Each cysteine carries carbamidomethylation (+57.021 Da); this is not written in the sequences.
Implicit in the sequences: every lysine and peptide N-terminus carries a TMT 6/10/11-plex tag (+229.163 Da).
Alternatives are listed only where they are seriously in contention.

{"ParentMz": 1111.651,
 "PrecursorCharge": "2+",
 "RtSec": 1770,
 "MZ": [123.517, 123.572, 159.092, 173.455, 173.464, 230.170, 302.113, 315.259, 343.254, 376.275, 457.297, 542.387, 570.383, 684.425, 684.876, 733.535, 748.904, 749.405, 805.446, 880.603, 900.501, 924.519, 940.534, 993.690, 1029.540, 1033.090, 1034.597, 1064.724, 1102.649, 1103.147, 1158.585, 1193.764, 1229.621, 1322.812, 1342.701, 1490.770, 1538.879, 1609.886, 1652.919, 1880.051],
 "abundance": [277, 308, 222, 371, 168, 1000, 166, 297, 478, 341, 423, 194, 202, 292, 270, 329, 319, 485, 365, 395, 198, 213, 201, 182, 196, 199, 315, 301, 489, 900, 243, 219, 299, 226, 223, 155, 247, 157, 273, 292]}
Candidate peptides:
1. INLNSEEEALFKK 99%
Molecular formula: C92[13C]12H171N20[15N]3O29; Intensity explained: 68%; Bond coverage: 11 of 12; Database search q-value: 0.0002; Protein: L-lactate dehydrogenase C chain (LDHC, P07864); Location: 306-318; Observed mass: 2221.287 Da; Order not shown by the fragments: S5-E6
Annotation:
230.170  tag ion
315.259  a1
343.254  b1
376.275  y1
457.297  b2
542.387  a3
570.383  b3
684.425  b4
733.535  y2
880.603  y3
900.501  b6
940.534  y12++
993.690  y4
1029.540  b7
1064.724  y5
1102.649  parent-H2O++
1103.147  parent-NH3++
1158.585  b8
1193.764  y6
1229.621  b9
1322.812  y7
1342.701  b10
1538.879  y9
1652.919  y10
1880.051  y12

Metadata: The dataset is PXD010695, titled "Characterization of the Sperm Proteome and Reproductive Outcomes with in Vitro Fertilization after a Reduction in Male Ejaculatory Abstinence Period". Source organism: Homo sapiens. Experimental condition: material: sperm from semen; clinical group: normal. Protease for the digest: trypsin. Acquired on Orbitrap Fusion with HCD.